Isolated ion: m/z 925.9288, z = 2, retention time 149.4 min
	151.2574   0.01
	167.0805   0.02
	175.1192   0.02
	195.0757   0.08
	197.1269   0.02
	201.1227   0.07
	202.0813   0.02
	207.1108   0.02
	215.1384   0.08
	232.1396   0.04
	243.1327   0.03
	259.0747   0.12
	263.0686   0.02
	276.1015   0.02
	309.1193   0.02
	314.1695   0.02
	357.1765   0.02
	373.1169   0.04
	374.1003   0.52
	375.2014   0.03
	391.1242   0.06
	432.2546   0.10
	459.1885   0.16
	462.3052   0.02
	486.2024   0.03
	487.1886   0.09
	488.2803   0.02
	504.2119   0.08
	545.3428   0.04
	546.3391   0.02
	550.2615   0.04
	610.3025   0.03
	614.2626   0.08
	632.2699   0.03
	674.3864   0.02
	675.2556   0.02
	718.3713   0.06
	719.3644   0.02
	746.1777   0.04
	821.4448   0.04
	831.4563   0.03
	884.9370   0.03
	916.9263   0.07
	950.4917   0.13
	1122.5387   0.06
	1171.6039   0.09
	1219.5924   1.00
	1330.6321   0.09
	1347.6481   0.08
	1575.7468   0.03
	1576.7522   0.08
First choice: QM[+15.9949]DLQPGDEFEISLGR (99%)
Theoretical neutral mass: 1849.8516 Da; Precursor mass error: -4.6 ppm; Intensity explained: 78%; Observed mass: 1849.843 Da; Order not shown by the fragments: Q1-M2, G7-D8, S13-L14
Peaks accounted for:
ion	m/z
y(1)	175.1192
internal IS	201.1227
internal EI-28	215.1384
y(2)	232.1396
internal EI	243.1327
b(2)-17	259.0747
internal M[+15.9949]D	263.0686
b(2)	276.1015
internal DLQ	357.1765
b(3)-18	373.1169
b(3)-17	374.1003
b(3)	391.1242
y(4)	432.2546
b(4)-18	486.2024
b(4)-17	487.1886
b(4)	504.2119
y(5)	545.3428
y(11)(2+)	610.3025
b(5)-18	614.2626
b(5)	632.2699
y(6)	674.3864
internal PGDEFE	675.2556
y(7)	821.4448
parent-18(2+)	916.9263
y(8)	950.4917
y(10)	1122.5387
y(11)	1219.5924
y(12)-17	1330.6321
y(12)	1347.6481
y(14)	1575.7468

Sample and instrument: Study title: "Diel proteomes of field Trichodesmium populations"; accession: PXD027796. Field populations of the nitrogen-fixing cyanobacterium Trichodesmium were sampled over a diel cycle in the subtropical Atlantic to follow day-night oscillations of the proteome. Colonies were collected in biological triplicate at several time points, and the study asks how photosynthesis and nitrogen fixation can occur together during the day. Experimental condition: organism: Trichodesmium; material: colonies of mixed morphology; setting: open ocean surface, subtropical Atlantic; extract: SDS protein extract, tryptic digest. Cleavage enzyme: trypsin. Acquired on Q Exactive HF.